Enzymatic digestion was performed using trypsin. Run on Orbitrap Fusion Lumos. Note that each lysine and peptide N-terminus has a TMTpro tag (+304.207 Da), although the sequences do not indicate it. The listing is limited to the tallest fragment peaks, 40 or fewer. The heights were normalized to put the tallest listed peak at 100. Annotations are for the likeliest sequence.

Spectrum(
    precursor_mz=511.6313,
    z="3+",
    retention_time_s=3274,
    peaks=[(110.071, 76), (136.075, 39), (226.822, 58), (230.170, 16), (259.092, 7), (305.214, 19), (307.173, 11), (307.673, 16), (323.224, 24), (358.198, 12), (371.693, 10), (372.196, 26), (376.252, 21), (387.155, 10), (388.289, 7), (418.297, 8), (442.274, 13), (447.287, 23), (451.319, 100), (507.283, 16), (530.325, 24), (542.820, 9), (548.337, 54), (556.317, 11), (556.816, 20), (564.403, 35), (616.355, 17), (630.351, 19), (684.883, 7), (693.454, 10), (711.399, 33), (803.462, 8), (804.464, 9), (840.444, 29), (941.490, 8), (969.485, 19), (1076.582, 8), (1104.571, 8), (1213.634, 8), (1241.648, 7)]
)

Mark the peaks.
* 136.075 = immonium Y
* 259.092 = int. EQ[Deamidated]
* 305.214 = intact tag
* 376.252 = b1
* 447.287 = b2
* 451.319 = y1
* 530.325 = b3-H2O
* 548.337 = b3
* 564.403 = y2
* 693.454 = y3
* 711.399 = b4
* 840.444 = b5
* 941.490 = a6
* 969.485 = b6

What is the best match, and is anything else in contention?
AATYEQ[Deamidated]IK (secure)

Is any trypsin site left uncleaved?
Count: 0.

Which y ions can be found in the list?
y1, y2 and y3.